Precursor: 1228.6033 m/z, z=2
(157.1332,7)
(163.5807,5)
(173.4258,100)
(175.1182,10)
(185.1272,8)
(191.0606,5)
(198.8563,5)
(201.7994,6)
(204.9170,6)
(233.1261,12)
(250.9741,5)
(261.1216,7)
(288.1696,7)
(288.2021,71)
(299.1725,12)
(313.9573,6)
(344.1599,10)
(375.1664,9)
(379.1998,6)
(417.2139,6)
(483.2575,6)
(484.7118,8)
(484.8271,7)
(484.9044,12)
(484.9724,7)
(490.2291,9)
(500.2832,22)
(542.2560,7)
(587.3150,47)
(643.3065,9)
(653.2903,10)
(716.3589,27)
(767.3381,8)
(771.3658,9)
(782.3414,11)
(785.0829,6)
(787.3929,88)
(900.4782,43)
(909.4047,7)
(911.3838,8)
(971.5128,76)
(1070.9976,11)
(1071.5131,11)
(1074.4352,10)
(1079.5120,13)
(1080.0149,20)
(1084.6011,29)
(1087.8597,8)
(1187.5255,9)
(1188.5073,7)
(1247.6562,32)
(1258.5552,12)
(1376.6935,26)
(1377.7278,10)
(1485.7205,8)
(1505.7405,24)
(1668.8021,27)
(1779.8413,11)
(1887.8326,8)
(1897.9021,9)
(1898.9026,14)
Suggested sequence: ALNPYTQYEEYIALAESPDIR (tentative) or ALNPYTQYEEYIALAESPDLR (tentative)
Interpreted peaks (first sequence): y7 787.3929; y9 971.5128; y2 288.2021; y5 587.3150; y8 900.4782; y11 1247.6562; y10 1084.6011; y14 1668.8021; y6 716.3589; y12 1376.6935; y13 1505.7405; y4 500.2832; y18++ 13C 1080.0149; y16 13C 1898.9026; y18++ 1079.5120; b3 299.1725; int PY-CO 233.1261; y15-NH3 1779.8413; y18-NH3++ 1070.9976; int PYTQY 653.2903; y1 175.1182; int NPY 375.1664; b7-NH3 771.3658; int PYTQ 490.2291; y16 1897.9021; b6-NH3 643.3065; b2 185.1272; b5-NH3 542.2560; int PY 261.1216; a2 157.1332; b4-NH3 379.1998; y4-NH3 483.2575

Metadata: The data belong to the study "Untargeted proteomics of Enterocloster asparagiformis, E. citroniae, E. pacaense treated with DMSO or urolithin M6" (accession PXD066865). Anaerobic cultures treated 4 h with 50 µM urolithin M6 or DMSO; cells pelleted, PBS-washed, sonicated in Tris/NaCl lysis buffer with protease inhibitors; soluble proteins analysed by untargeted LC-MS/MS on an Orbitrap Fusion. Recorded for this sample: material: cell lysate; treatment: vehicle (DMSO); time: 4 h. Proteolysis was carried out with trypsin. The instrument in this experiment was Orbitrap Fusion.